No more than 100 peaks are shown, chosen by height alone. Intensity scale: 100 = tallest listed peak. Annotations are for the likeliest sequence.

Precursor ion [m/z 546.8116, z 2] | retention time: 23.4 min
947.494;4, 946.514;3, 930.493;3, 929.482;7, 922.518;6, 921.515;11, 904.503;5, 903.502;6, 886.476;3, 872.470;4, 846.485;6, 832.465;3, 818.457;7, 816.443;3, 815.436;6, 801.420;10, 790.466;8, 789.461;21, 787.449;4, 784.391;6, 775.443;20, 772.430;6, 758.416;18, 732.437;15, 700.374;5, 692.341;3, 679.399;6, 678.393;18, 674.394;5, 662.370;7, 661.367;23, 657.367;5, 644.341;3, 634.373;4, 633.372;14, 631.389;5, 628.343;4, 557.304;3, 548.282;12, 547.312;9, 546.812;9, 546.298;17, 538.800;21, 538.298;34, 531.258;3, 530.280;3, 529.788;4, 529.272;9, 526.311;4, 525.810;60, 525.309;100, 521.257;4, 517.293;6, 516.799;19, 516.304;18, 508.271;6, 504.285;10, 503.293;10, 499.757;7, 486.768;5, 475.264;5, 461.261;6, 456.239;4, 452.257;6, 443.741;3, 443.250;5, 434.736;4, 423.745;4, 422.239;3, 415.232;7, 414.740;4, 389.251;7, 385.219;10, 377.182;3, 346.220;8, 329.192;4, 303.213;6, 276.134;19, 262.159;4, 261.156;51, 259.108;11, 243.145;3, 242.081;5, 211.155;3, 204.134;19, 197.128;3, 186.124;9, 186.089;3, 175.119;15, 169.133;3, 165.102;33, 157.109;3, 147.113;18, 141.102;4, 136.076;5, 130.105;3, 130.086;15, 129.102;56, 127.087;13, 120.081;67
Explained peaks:
y1-H2O+ 129.102
y1-NH3+ 130.086
y1-H2O+ isotope 130.105
Imm-Y 136.076
y1+ 147.113
y2-H2O+ 186.124
y2+ 204.134
y3-H2O+ 243.145
y3+ 261.156
y3+ isotope 262.159
b3+ 385.219
y4-NH3+ 415.232
b4-NH3+ 531.258
p-NH3++ 538.298
p-NH3++ isotope 538.800
p++ 546.812
p++ isotope 547.312
a5+ 633.372
a5+ isotope 634.373
b5-NH3+ 644.341
b5+ 661.367
b5+ isotope 662.370
b6-NH3+ 815.436
b6-NH3+ isotope 816.443
b6+ 832.465
b7-NH3+ 872.470
b8-NH3+ 929.482
b8-NH3+ isotope 930.493
b8+ 946.514
Peptide: RVEYLK(+43.01)GGK
Match confidence: 90%
Molecular formula: C48H81N15O14
Mass error: -0.1 ppm
Share of listed intensity explained: 32%
Bond coverage: 5 of 8
From protein: Aminopeptidase (PTSG_02947, F2U3T3)
Protein positions: 180-188
Measured neutral mass: 1091.609 Da

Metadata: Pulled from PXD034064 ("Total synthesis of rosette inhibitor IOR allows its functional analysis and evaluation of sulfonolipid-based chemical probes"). Protein cleavage by trypsin.